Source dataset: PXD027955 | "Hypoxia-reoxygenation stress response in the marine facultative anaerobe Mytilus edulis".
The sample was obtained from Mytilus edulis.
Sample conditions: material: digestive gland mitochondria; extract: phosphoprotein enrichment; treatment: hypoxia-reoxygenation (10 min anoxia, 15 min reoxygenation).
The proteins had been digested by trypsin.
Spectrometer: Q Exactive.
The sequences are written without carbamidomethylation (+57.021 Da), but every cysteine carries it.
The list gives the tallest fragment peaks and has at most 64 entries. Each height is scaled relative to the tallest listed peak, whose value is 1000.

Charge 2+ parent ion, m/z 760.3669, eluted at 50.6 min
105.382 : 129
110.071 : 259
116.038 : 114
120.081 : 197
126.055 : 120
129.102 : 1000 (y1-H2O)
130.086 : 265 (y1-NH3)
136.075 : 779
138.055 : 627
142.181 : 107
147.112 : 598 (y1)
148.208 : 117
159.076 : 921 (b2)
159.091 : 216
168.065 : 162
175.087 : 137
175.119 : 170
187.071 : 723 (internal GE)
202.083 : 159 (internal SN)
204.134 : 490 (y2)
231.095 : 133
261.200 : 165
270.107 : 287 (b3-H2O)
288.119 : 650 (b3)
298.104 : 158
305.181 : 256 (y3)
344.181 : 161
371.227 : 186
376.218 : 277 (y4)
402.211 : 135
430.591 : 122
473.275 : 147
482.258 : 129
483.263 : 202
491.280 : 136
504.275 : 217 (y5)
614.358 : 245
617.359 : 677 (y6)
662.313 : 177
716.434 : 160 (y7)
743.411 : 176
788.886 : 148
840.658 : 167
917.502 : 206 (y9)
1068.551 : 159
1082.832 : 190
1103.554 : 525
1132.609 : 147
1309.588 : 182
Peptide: TGEEGESNVLQATGK [almost certain, 99%]
Precursor mass error: +2.0 ppm
Explained intensity: 50%
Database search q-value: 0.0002
Source protein: RANBP3 (MEDL_64873, A0A8S3V9U4)
Residues: 284-298
Measured neutral mass: 1518.719 Da
Residues whose order the peaks leave open: T1-G2, E4-E6, S7-N8